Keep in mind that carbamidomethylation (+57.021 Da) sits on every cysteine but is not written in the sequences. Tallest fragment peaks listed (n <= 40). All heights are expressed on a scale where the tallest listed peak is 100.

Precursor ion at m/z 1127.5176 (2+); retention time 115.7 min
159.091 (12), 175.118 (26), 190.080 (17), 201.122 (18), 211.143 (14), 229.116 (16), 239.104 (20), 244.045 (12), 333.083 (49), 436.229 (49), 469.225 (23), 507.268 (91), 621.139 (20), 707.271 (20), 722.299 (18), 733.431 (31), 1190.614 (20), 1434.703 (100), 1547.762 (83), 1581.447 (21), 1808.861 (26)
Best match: DGCLNFIDENDEVLIAGFGR
Match probability: 90%
Alternatives: none close
Elemental formula: C97H148N26O34S; Monoisotopic mass: 2253.0372 Da; Mass error: -7.3 ppm; Bonds covered: 9 of 19; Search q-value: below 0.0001; Source protein: Ribosomal protein S23 (PANT1444_LOCUS21077, A0A7S0I5F0); Residues: 90-109; Species: Phaeocystis antarctica; Precursor neutral mass: 2253.021 Da
Interpreted peaks: y(1) = 175.118, y(4) = 436.229, y(5) = 507.268, y(7) = 733.431, y(11) = 1190.614, y(13) = 1434.703, y(14) = 1547.762, y(16) = 1808.861, b(3) = 333.083, b(6) = 707.271, int(ID-CO) = 201.122, int(ID) = 229.116

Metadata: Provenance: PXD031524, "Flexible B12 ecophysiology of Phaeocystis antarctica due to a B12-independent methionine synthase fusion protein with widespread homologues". The sample was prepared from Phaeocystis antarctica. Tryptic digests of culture proteins; trap and C18 reverse-phase nano-LC (140 min gradient) on a Q Exactive Orbitrap, data-dependent top-10 MS2, label-free. Protein cleavage by trypsin. The mass spectrometer used for acquisition was Q Exactive.